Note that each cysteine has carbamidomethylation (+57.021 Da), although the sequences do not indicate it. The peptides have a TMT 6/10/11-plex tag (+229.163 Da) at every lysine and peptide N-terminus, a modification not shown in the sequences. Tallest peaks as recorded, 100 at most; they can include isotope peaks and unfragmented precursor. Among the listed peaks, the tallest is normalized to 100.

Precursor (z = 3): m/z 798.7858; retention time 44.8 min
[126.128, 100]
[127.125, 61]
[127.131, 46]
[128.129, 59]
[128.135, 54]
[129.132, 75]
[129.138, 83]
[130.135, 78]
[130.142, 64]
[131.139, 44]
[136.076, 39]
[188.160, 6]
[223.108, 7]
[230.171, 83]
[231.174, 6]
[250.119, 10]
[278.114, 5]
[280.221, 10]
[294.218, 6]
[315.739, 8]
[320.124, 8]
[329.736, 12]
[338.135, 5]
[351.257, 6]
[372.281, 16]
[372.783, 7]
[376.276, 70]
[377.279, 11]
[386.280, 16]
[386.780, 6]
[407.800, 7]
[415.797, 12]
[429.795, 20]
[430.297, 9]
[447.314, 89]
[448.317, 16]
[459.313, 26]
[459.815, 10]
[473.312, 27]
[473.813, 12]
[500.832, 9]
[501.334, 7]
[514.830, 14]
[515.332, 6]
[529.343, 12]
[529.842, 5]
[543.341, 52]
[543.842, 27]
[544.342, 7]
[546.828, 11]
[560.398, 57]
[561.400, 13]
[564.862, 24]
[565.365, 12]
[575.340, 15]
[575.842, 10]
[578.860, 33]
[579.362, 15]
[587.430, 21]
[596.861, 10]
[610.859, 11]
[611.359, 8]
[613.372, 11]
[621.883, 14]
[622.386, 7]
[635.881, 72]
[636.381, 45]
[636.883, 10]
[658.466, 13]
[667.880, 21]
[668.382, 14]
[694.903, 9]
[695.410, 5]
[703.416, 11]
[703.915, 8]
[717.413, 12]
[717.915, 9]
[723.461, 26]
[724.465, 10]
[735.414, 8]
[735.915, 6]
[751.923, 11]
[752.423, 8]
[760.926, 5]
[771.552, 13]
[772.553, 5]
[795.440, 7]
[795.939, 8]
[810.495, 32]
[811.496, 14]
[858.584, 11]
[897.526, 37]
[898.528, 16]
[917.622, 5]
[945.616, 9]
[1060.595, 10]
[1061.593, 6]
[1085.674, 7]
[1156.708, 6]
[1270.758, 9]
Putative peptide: KALSSM[Oxidation]GANYSSYLAK
Match probability: 99%
Modified residues: oxidation on M6; Theoretical neutral mass: 2393.3233 Da; Explained intensity: 71%; Bond coverage: 15 of 15; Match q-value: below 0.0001; Protein's organism: Mus musculus; Neutral mass: 2393.336 Da
Annotated peaks:
126.128	tag reporter
447.314	y2
129.138	tag reporter
230.171	intact tag
130.135	tag reporter
129.132	tag reporter
376.276	y1
130.142	tag reporter
127.125	tag reporter
128.129	tag reporter
560.398	y3
128.135	tag reporter
127.131	tag reporter
131.139	tag reporter
136.076	imm(Y)
897.526	y6
810.495	y5
473.312	b5++
723.461	y4
667.880	b9++
587.430	b1
429.795	b4++
898.528	y6 13C
386.280	b3++
448.317	y2 13C
575.340	b7++
811.496	y5 13C
668.382	b9++ 13C
561.400	y3 13C
771.552	b3
658.466	b2
473.813	b5++ 13C
329.736	b2++
546.828	b6++
610.859	b8++
377.279	y1 13C
858.584	b4
250.119	NY-CO internal
724.465	y4 13C
575.842	b7++ 13C
1060.595	y7
945.616	b5
1270.758	b9-CH4SO
430.297	b4++ 13C
320.124	YSS-H2O internal
611.359	b8++ 13C
1085.674	b7-CH4SO
386.780	b3++ 13C
294.218	b1++
1061.593	y7 13C
1156.708	b8-CH4SO
231.174	intact tag 13C
278.114	NY internal
772.553	b3 13C
917.622	a5
338.135	YSS internal

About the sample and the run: The origin of the sample is Mus musculus. The sample: material: skeletal muscle. Protein cleavage by trypsin. Note that the instrument was Q Exactive HF.